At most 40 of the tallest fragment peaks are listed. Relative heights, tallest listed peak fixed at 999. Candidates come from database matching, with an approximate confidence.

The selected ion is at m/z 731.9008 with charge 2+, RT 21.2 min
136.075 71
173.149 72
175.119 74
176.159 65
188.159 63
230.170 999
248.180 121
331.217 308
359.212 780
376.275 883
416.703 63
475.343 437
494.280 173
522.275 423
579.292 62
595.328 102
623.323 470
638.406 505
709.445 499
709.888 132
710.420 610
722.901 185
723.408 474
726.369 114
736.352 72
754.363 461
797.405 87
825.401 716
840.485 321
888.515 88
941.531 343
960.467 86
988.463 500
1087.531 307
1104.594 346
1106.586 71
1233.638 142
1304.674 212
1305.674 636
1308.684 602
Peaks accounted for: 136.08 is Imm-Y, 230.17 is whole tag, 331.22 is a1, 359.21 is b1, 376.28 is y1, 475.34 is y2, 494.28 is a2, 522.28 is b2, 595.33 is a3, 623.32 is b3, 638.41 is y3, 709.45 is y4, 722.90 is parent-18^2, 726.37 is a4, 736.35 is b4-18, 754.36 is b4, 797.41 is a5, 825.40 is b5, 840.49 is y5, 941.53 is y6, 960.47 is a6, 988.46 is b6, 1087.53 is b7, 1104.59 is y7
Match: [TMT6plex]-EYTMAYVK[TMT6plex]
Match confidence: 99%
Intensity explained: 72% | Source protein: Uncharacterized protein (CTHT_0025970, G0S697) | Neutral mass: 1461.787 Da | Order taken from the database: none

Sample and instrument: Sample organism: Thermochaetoides thermophila. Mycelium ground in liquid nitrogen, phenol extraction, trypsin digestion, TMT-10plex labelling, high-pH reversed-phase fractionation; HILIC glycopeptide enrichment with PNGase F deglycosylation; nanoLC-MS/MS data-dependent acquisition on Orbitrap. Recorded for this sample: strain: CGMCC 3.17990; material: mycelium; medium: CCM medium; time: 3 days growth; temperature: 30, 50 and 55 °C mixed in one TMT set; fraction: 7. The proteins had been digested by trypsin. The fragmentation method was HCD, and the measurements were made on Q Exactive Plus.